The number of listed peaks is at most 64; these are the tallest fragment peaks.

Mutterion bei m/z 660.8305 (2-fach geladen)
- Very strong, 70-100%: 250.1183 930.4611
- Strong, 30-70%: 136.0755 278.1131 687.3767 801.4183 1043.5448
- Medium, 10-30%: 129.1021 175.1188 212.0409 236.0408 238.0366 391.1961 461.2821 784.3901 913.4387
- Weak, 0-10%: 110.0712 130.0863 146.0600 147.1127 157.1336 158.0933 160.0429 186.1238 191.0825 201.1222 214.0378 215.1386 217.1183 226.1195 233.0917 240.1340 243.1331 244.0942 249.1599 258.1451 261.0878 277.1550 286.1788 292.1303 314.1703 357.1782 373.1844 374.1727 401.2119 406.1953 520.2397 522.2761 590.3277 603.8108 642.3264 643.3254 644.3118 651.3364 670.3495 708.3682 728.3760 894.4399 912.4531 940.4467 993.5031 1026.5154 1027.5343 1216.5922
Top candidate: NYIENPESAKR
Match confidence: 99%
Could also be: -
Calculated mass: 1319.6470 Da | Matched intensity: 74% | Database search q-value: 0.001 | Order not shown by the fragments: S8-K10
Peak identities:
- imm(Y), 136.0755
- y1-NH3, 158.0933
- y1, 175.1188
- internal IE-CO, 215.1386
- internal IE, 243.1331
- internal EN, 244.0942
- internal YI-CO, 249.1599
- a2, 250.1183
- b2-NH3, 261.0878
- internal YI, 277.1550
- b2, 278.1131
- internal IEN, 357.1782
- b3-H2O, 373.1844
- b3-NH3, 374.1727
- b3, 391.1961
- y7 2+, 401.2119
- internal YIE, 406.1953
- y4, 461.2821
- b4, 520.2397
- y9 2+, 522.2761
- y5, 590.3277
- y10 2+, 603.8108
- y6-NH3, 670.3495
- y6, 687.3767
- y7-NH3, 784.3901
- y7, 801.4183
- y8-H2O, 912.4531
- y8-NH3, 913.4387
- y8, 930.4611
- y9-NH3, 1026.5154
- y9, 1043.5448

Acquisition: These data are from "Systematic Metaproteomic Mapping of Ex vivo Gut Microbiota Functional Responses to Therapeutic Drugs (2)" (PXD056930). Experimental condition: organism: human gut metagenome; material: feces (ex vivo cultured gut microbiota). Proteolytic enzyme: trypsin. MS instrument: Orbitrap Exploris 480 | fragmentation: HCD.